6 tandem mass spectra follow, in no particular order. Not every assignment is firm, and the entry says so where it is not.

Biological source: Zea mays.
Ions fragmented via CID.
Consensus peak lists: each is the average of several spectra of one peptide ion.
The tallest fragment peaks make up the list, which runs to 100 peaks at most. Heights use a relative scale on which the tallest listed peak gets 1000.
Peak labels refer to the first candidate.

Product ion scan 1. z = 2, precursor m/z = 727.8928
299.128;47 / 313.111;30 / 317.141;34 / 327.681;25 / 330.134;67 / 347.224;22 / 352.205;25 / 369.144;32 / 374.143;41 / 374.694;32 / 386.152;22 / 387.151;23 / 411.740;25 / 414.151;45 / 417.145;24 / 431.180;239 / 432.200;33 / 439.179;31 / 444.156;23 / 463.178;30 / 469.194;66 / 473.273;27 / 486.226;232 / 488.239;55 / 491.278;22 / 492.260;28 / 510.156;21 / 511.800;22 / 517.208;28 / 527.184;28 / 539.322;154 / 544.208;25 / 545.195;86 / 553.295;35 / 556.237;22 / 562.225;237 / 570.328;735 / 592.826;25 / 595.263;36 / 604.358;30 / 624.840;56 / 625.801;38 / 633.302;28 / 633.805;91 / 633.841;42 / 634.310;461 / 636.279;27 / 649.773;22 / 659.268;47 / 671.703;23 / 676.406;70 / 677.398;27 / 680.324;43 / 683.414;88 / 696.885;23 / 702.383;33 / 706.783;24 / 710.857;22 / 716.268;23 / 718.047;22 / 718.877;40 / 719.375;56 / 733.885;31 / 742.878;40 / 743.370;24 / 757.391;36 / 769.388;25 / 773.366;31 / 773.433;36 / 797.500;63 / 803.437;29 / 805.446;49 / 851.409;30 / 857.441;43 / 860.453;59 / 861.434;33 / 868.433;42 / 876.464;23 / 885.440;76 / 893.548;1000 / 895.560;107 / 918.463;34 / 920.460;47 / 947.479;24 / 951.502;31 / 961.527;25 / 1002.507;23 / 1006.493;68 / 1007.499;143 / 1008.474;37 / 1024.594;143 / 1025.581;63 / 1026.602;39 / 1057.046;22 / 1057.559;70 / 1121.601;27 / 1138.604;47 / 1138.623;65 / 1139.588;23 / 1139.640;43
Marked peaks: b3-H2O at 299.128, b3 at 317.141, internal SQN at 330.134, internal QNM at 374.143, b4-NH3 at 414.151, b4 at 431.180, y4 at 473.273, b5-H2O at 544.208, b5-NH3 at 545.195, y5-NH3 at 553.295, b5 at 562.225, y5 at 570.328, y11++ at 633.841, b6 at 659.268, y6 at 683.414, precursor-H2O++ at 718.877, precursor-NH3++ at 719.375, a8 at 857.441, b8-NH3 at 868.433, b8 at 885.440, y8 at 893.548, y9 at 1024.594, y9 M+1 at 1025.581, y10-NH3 at 1121.601, y10 at 1138.623, y10 M+1 at 1139.640
Candidates:
1) TSQNMPLIPQGLR: 99%
Intensity explained: 50%; Bond coverage: 8 of 12

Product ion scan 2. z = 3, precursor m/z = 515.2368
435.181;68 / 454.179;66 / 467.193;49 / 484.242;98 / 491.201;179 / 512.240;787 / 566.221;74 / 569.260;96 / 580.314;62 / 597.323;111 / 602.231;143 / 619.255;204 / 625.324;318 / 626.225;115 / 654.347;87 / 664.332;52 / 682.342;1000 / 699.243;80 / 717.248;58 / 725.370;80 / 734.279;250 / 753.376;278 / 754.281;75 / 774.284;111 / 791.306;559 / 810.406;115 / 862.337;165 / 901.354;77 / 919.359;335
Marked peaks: internal QGHM at 454.179, a4 at 484.242, y4 at 491.201, b4 at 512.240, a5 at 597.323, y5-NH3 at 602.231, y5 at 619.255, b5 at 625.324, a6 at 654.347, b6-H2O at 664.332, b6 at 682.342, y6-NH3 at 717.248, y6 at 734.279, b7 at 753.376, y7-NH3 at 774.284, y7 at 791.306, b8 at 810.406, y8 at 862.337, y9-H2O at 901.354, y9 at 919.359
Candidates:
1) RPEEIGAGDQGHMF: 99%
Intensity explained: 88%; Bond coverage: 7 of 13

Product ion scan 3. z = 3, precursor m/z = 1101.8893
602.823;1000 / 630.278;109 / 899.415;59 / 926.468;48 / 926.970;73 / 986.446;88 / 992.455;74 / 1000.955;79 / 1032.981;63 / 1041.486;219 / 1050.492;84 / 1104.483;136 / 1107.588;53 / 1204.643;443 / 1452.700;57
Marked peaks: y11++ at 602.823, b10 at 899.415, y17++ at 926.468, y17++ M+1 at 926.970, b11 at 986.446, y10 at 1107.588, y11 at 1204.643, b17 at 1452.700
Candidates:
1) TGFSSGPPPASPLAGGAPSYNSVPPPPDEIQLAK: 60%

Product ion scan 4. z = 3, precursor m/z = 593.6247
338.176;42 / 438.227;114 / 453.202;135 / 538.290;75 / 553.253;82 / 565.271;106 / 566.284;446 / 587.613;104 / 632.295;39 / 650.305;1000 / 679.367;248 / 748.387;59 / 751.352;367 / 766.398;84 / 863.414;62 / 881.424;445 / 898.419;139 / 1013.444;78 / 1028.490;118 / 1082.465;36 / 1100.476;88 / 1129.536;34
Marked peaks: b3 at 338.176, y4 at 438.227, b4 at 453.202, a5 at 538.290, y5 at 553.253, b10++ at 565.271, b5 at 566.284, precursor-H2O+++ at 587.613, y6-H2O at 632.295, y6 at 650.305, b6 at 679.367, b7-H2O at 748.387, y7 at 751.352, b7 at 766.398, b8-H2O at 863.414, b8 at 881.424, y8 at 898.419, y9 at 1013.444, b9 at 1028.490, y10-H2O at 1082.465, y10 at 1100.476, b10 at 1129.536
Candidates:
1) THVDILSDFTPDFGSK: 99%
Intensity explained: 100%; Bond coverage: 10 of 15

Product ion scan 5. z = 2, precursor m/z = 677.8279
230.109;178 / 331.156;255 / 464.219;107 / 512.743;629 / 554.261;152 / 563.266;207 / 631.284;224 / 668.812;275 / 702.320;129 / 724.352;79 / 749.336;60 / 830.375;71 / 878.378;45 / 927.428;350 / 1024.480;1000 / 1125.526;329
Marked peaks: b2 at 230.109, b3 at 331.156, y8++ at 464.219, y9++ at 512.743, y10-H2O++ at 554.261, y10++ at 563.266, y5 at 631.284, precursor-H2O++ at 668.812, y6 at 702.320, b7 at 724.352, y7 at 830.375, y8 at 927.428, y9 at 1024.480, y10 at 1125.526
Candidates:
1) TQTPPQAPEEEK: 99%
Intensity explained: 97%; Bond coverage: 6 of 11

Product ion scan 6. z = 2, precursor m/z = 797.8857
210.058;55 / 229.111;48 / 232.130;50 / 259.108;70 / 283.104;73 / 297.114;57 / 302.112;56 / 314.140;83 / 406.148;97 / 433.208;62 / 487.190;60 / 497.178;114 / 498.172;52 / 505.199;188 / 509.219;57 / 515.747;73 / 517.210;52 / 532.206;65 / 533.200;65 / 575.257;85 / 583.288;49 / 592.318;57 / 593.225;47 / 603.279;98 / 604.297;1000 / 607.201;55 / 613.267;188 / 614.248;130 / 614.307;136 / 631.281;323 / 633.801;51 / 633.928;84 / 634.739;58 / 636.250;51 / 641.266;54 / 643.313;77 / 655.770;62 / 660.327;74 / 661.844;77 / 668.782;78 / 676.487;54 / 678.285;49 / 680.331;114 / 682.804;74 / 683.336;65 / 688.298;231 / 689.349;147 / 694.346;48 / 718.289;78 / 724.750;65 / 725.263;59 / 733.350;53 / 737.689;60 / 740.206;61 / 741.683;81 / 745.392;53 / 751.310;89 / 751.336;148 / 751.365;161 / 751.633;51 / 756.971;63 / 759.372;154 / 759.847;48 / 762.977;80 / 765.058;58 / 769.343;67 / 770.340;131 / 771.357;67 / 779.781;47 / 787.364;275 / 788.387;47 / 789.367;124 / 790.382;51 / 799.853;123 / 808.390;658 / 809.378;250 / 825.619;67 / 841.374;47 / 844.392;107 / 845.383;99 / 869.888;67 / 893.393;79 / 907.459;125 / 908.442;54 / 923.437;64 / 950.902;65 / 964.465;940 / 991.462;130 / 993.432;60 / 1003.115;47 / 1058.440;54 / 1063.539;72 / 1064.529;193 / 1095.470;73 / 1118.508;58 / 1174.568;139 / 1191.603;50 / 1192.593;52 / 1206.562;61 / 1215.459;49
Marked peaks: internal GQQ at 314.140, y4-NH3 at 433.208, b5 at 532.206, a6 at 603.279, y6 at 604.297, b6-H2O at 613.267, b6-NH3 at 614.248, b6 at 631.281, y13++ at 660.327, y14-NH3++ at 680.331, b7 at 688.298, y7-H2O at 733.350, y7 at 751.365, a8 at 759.372, b8-H2O at 769.343, b8-NH3 at 770.340, b8 at 787.364, precursor-NH3++ at 789.367, y8-H2O at 790.382, y8 at 808.390, b9 at 844.392, b9 M+1 at 845.383, y9 at 907.459, y10 at 964.465, b10 at 991.462, y11 at 1063.539, y12-NH3 at 1174.568, y12 at 1191.603, y12 M+1 at 1192.593
Candidates:
1) SMGQQVGVGFPGTSSR: 99%
Intensity explained: 53%; Bond coverage: 8 of 15